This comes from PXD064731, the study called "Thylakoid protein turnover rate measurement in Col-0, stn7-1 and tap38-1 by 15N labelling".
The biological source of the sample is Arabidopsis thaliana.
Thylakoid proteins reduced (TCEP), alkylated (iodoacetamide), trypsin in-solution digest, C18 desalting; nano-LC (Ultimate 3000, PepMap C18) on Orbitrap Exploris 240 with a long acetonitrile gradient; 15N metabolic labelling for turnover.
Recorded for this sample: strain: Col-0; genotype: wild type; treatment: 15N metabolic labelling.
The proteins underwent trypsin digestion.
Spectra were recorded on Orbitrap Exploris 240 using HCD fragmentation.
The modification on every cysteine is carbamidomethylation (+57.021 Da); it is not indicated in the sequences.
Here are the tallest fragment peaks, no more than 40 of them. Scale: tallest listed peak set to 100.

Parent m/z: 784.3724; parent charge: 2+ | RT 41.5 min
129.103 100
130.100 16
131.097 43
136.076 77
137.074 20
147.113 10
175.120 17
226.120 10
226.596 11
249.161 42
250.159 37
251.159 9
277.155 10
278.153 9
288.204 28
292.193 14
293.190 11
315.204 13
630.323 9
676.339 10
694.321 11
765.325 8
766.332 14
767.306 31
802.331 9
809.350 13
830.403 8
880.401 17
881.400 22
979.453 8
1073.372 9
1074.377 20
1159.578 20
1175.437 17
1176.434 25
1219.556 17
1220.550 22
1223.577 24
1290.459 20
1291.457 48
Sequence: TDKPFGIN[Deamidated]GSM[Oxidation]DLR
How sure: strong
Modifications: deamidation on N8 and oxidation on M11
Chemical formula: C66H106N18O24S
Calculated monoisotopic mass: 1566.7348 Da
Precursor mass error: -2.9 ppm
Backbone bonds with an ion: 7 of 13
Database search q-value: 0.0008
Neutral mass: 1566.730 Da
Order not fixed by the main ion series: T1-D2, P4-F5, G6-I7, G9-D12
Ion assignments: 175.12 y1; 288.20 y2; 694.32 y6; 809.35 y7; 979.45 y9; 1223.58 y11; 676.34 y12++; 630.32 y6-CH4SO; 1159.58 y11-CH4SO